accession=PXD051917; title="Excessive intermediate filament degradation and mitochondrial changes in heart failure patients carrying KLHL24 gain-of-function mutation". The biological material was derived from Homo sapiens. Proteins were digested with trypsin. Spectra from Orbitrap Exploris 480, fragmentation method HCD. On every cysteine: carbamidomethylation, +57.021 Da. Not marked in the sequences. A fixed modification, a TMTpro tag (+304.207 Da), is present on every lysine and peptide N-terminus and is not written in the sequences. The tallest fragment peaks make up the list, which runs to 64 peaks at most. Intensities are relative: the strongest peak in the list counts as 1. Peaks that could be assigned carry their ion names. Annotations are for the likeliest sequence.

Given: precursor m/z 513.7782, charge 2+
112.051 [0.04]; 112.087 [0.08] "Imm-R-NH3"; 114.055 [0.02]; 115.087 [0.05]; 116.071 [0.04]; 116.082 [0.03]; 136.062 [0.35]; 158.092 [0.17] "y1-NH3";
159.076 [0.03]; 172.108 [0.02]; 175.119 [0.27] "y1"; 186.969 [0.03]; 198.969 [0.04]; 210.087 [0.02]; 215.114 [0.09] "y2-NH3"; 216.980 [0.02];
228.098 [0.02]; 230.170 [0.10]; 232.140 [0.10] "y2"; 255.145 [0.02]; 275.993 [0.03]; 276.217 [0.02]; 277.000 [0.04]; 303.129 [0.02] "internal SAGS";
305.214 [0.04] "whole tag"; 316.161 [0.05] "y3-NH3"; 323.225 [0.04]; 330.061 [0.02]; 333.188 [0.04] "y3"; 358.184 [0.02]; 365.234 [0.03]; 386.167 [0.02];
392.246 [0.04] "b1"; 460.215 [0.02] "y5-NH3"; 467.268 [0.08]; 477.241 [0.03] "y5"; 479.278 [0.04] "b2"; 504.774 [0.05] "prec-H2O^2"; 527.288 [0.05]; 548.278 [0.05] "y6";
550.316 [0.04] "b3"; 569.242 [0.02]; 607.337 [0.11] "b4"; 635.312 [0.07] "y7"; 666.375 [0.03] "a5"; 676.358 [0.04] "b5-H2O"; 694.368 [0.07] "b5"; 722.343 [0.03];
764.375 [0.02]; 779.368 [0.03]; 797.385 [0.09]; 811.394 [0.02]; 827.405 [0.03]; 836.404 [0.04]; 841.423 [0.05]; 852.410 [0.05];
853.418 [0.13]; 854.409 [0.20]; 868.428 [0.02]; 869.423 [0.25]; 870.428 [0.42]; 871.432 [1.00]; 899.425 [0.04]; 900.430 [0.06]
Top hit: SSAGSTGR (0.99)
Modified residues: only the fixed ones
Calculated mass: 1025.5426 Da
Error: -0.8 ppm
Backbone bonds with an ion: 7 of 7
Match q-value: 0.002
Source protein: E3 ubiquitin-protein ligase HECTD1 (HECTD1, Q9ULT8)
Position in protein: 341-348
Precursor neutral mass: 1025.542 Da